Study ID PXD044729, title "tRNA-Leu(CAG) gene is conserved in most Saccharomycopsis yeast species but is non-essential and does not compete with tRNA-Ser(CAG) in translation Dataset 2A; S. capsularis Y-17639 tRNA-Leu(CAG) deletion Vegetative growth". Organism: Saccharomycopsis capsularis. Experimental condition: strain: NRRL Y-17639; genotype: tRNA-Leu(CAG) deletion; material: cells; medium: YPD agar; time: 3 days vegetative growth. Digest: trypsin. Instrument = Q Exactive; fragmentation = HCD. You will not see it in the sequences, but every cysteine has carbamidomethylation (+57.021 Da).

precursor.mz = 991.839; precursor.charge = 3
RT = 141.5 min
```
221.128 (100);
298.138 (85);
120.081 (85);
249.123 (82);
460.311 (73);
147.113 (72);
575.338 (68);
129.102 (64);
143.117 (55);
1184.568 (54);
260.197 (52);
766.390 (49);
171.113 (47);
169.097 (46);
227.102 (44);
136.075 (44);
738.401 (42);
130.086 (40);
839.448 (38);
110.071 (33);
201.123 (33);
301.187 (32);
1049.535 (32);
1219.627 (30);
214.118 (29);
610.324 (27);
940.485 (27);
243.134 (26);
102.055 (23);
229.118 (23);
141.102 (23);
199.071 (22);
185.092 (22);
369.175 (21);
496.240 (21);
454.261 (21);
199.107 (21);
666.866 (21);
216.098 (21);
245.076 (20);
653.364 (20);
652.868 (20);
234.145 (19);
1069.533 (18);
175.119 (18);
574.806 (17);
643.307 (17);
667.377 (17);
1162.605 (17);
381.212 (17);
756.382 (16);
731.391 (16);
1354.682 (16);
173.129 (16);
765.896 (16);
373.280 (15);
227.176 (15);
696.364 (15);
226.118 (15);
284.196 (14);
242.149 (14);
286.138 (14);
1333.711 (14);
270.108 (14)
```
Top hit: APEALFHPSVLGLESAGIDETTYN[Deamidated]SILK (confidence 0.99)
Modifications: deamidation on N24 | Monoisotopic mass: 2972.5019 Da | Cleavages seen: 20 of 27 | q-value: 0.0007 | Source protein: Actin (act1, Q9P3W8) | Protein positions: 225-252 | Measured neutral mass: 2972.495 Da
Peaks accounted for: imm E 102.055; imm H 110.071; imm F 120.081; y1-H2O+ 129.102; y1-NH3+ 130.086; imm Y 136.075; a2+ 141.102; internal LG-CO 143.117; y1+ 147.113; b2+ 169.097; internal LG 171.113; internal SI-CO 173.129; internal PS 185.092; internal PE-CO 199.107; internal SI 201.123; internal SAG 216.098; internal PE 227.102; internal IL 227.176; internal ID 229.118; internal AGI 242.149; internal LE 243.134; internal DE 245.076; y2+ 260.197; internal LGL 284.196; internal GID 286.138; b3+ 298.138; b4+ 369.175; y3+ 373.280; internal PSVLG 454.261; y4+ 460.311; y5+ 575.338; b12++ 610.324; b13++ 666.866; b14++ 731.391; y6+ 738.401; b15-H2O++ 765.896; b7+ 766.390; y7+ 839.448; y8+ 940.485; b10+ 1049.535; y9+ 1069.533; b11+ 1162.605; y10+ 1184.568; b12+ 1219.627; y12+ 1354.682